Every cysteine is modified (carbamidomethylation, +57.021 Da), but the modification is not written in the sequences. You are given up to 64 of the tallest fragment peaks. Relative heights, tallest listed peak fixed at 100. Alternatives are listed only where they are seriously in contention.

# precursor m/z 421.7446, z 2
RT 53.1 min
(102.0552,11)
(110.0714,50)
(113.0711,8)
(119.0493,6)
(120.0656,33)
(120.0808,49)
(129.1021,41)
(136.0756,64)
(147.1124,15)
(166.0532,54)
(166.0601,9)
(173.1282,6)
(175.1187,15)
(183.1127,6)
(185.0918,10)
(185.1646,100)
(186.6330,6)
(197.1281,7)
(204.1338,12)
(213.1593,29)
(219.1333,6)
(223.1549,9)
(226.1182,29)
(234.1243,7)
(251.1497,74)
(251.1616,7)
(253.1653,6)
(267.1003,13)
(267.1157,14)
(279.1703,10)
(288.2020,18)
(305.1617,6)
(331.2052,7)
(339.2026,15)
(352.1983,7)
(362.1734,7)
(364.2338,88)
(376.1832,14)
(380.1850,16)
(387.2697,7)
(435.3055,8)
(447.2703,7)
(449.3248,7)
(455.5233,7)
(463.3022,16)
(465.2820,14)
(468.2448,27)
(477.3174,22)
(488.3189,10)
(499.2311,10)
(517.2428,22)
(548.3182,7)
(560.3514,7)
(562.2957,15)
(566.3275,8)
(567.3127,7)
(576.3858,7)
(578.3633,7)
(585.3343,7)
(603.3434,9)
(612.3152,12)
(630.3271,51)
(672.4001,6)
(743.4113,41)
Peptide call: VLLHLTM(+15.99) - 90%; or VLIHLTM(+15.99) - 10%
The sequence fits with Ile and with Leu.
Chemical formula: C38H67N9O10S; Explained intensity: 48%; Backbone bonds with an ion: 6 of 6; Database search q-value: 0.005; Neutral mass: 841.475 Da; Specificity: one end was not made by the enzyme; Order taken from the database: none
Peak identities for the leading candidate: {"y1": 166.0532, "y2": 267.1003, "y3": 380.1850, "y4": 517.2428, "y5": 630.3271, "y6": 743.4113, "b2": 213.1593, "b4": 463.3022, "b5": 576.3858, "y1-CH4SO": 102.0552, "y3-H2O": 362.1734, "y4-H2O": 499.2311, "y5-CH4SO": 566.3275, "y5-H2O": 612.3152, "a2": 185.1646, "a4": 435.3055, "HLT internal": 352.1983, "LLH internal": 364.2338, "LHLT internal": 465.2820, "LLHL internal": 477.3174, "Imm-H": 110.0714}

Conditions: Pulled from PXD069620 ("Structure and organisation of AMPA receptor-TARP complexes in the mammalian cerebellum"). In terms of species, the sample is from Sus scrofa domesticus. Synaptosomes were solubilised in digitonin or LMNG, with optional anti-GluA2 pre-depletion, then GluA4 complexes were purified by nanobody. Eluates were reduced, alkylated and trypsin-digested, then desalted on stage tips. Nano-LC C18 Q Exactive Plus DDA top15; MaxQuant LFQ/iBAQ. Enzyme: trypsin. Measured on Q Exactive Plus (HCD).